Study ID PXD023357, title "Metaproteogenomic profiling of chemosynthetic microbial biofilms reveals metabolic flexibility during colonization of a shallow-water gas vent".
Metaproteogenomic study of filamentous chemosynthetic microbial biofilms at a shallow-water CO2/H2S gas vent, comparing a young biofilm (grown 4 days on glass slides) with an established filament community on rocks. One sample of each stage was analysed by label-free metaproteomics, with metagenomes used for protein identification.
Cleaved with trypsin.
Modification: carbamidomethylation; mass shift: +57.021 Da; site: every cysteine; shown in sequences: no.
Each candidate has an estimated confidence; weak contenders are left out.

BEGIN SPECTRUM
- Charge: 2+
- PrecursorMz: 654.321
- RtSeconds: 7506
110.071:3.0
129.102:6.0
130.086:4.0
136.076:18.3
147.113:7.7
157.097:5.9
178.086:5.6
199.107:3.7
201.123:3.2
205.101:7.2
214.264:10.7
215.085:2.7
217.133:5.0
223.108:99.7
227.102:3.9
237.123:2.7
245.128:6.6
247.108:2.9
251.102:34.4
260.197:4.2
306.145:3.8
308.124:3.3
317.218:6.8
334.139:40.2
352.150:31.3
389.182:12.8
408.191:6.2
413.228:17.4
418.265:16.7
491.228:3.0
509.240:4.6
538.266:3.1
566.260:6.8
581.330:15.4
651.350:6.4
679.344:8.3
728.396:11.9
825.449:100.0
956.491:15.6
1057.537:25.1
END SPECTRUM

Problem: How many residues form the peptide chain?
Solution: It has 11 residues.

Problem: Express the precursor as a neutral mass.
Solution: Mass (neutral) 1306.627 Da, computed as (m/z − 1.00728) × 2.

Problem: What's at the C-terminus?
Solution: That is lysine (K).

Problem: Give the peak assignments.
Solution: 147.113 is y1 +K | 260.197 is y2 +L | 317.218 is y3 +G | 418.265 is y4 +T | 581.330 is y5 +Y | 728.396 is y6 +F | 825.449 is y7 +P | 413.228 is y7 2+ | 956.491 is y8 +M | 1057.537 is y9 +T | 251.102 is b2 +SY | 352.150 is b3 +T | 129.102 is y1-H2O | 130.086 is y1-NH3 | 334.139 is b3-H2O | 223.108 is a2 | 217.133 is int. PF-CO | 245.128 is int. PF | 408.191 is int. PFY | 509.240 is int. PFYT | 566.260 is int. PFYTG | 679.344 is int. PFYTGL | 136.076 is imm Y

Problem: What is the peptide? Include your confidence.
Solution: SYTMPFYTGLK 0.99

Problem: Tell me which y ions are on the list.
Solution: y1, y2, y3, y4, y5, y6, y7, y8 and y9.

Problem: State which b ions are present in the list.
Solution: b2 and b3.

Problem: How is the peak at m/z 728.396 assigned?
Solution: Ion y6 is the peak at m/z 728.396: the last 6 residues (FYTGLK), charge 1+.